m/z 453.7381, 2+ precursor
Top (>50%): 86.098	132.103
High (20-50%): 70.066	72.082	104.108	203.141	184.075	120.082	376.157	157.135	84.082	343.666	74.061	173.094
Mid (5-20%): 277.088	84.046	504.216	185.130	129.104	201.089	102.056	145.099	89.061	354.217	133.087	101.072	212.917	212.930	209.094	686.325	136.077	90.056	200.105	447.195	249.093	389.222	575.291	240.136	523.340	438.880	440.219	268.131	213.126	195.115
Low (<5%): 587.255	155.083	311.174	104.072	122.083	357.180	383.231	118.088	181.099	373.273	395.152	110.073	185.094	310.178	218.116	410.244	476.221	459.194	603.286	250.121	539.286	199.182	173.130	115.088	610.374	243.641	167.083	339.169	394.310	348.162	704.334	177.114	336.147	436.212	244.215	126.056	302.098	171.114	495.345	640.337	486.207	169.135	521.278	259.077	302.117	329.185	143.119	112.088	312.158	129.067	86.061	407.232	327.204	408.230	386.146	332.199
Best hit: M(ox)EVAGVTAL (high, 99%)
Chemical formula: C38H67N9O14S | Calculated mass: 905.4528 Da | Matched intensity: 45% | Bond coverage: 7 of 8 | Protein match: 26S proteasome non-ATPase regulatory subunit 2 (PSMD2, Q13200) | Position in protein: 512-520 | Organism: Homo sapiens | Neutral mass: 905.462 Da | Residues whose order the peaks leave open: M1-E2
Peak labels:
m/z 132.103: y1
m/z 203.141: y2
m/z 277.088: b2
m/z 376.157: b3
m/z 447.195: b4
m/z 504.216: b5
m/z 603.286: b6
m/z 704.334: b7
m/z 185.130: y2-18
m/z 259.077: b2-18
m/z 312.158: b3-64
m/z 440.219: b5-64
m/z 486.207: b5-18
m/z 539.286: b6-64
m/z 640.337: b7-64
m/z 686.325: b7-18
m/z 249.093: a2
m/z 348.162: a3
m/z 476.221: a5
m/z 575.291: a6
m/z 327.204: internal VAGV
m/z 329.185: internal AGVT
m/z 357.180: internal EVAG
m/z 72.082: imm(V)
m/z 74.061: imm(T)
m/z 84.046: imm(E-18)
m/z 86.098: imm(L/I)
m/z 102.056: imm(E)

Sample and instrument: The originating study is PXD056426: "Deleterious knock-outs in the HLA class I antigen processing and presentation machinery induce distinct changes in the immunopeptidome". The specimen is from Homo sapiens. Sample conditions: strain: HAP1; material: cultured cells; extract: HLA class I immunopeptides (W6/32 immunoprecipitation). These peptides were analyzed without prior protease digestion. Peptides were fragmented with HCD and the spectra were recorded on Q Exactive HF.